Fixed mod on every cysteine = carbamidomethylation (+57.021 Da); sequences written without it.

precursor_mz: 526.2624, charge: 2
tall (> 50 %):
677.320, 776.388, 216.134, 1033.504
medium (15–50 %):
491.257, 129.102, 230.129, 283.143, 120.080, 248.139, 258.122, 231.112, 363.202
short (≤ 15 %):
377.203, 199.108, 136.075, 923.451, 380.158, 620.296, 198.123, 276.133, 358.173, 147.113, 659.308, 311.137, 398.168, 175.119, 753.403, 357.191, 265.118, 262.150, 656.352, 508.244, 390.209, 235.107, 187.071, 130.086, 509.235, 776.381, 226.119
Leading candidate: QFVGETQSR
Certainty: confident
Other possibilities: none
PTMs: none
Elemental formula: C44H70N14O16
Precursor mass error: +0.8 ppm
Bond coverage: 8 of 8
Precursor neutral mass: 1050.510 Da
Order not fixed by the main ion series: none
Peak identities:
ion	m/z
y(1)	175.119
y(2)	262.150
y(3)	390.209
y(4)	491.257
y(5)	620.296
y(6)	677.320
y(7)	776.388
y(8)	923.451
b(2)	276.133
y(6)-H2O	659.308
b(2)-H2O	258.122
b(3)-H2O	357.191
b(3)-NH3	358.173
a(2)	248.139
int. GE	187.071
imm. F	120.080

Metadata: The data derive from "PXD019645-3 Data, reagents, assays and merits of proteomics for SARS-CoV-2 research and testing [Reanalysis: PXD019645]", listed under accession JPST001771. Recorded for this sample: material: cells. Cleavage enzyme: trypsin. The peptides were measured on Orbitrap Fusion Lumos.